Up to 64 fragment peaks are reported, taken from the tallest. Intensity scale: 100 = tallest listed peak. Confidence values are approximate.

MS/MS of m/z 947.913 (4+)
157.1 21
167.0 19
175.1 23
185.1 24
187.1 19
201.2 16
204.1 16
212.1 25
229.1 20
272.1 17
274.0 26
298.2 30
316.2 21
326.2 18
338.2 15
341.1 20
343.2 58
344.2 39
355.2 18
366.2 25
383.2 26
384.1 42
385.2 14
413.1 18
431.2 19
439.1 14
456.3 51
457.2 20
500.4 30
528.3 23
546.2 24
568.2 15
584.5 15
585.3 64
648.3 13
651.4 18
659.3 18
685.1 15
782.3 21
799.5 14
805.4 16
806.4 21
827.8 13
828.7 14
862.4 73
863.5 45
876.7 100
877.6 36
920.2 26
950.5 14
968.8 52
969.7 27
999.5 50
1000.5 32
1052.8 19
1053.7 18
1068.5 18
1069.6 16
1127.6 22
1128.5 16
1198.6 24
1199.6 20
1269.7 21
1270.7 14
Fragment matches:
| m/z | ion |
|---|---|
| 175.1 | y1 +R |
| 343.2 | y3 +PA |
| 456.3 | y4 +I |
| 585.3 | y5 +E |
| 805.4 | y7 +GY |
| 862.4 | y8 +G |
| 999.5 | y9 +H |
| 500.4 | y9^2 |
| 1127.6 | y10 +Q |
| 1198.6 | y11 +A |
| 1269.7 | y12 +A |
| 799.5 | y16^2 |
| 876.7 | y18^2 +PG |
| 920.2 | y19^2 +S |
| 968.8 | y20^2 +P |
| 1052.8 | y22^2 +PA |
| 316.2 | b3 +DSL |
| 431.2 | b4 +D |
| 546.2 | b5 +D |
| 659.3 | b6 +L |
| 806.4 | b7 +F |
| 157.1 | y1-H2O |
| 326.2 | y3-NH3 |
| 185.1 | b2-H2O |
| 298.2 | b3-H2O |
| 413.1 | b4-H2O |
| 229.1 | y2-NH3 or y4^2 |
| 457.2 | y4 M+1 |
| 863.5 | y8 M+1 |
| 1000.5 | y9 M+1 |
| 1128.5 | y10 M+1 |
| 1199.6 | y11 M+1 |
| 1270.7 | y12 M+1 |
Candidates:
  DSLDDLFPNEDEQS[Phospho]PAPSPGGGDVAAQHGGYEIPAR, confident, 98%
PTMs: phosphorylation on S14 | Molecular formula: C158H235N44O63P | Bonds covered: 20 of 35 | Precursor neutral mass: 3787.623 Da | Order taken from the database: D1-L3, P8-S14, P15-A16, P19-G20, G21-V24, G30-Y31, P34-A35

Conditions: The sample originates from Mus musculus. The data come from Orbitrap Fusion Lumos. Fragments were measured at unit resolution, so match them within 0.5 m/z.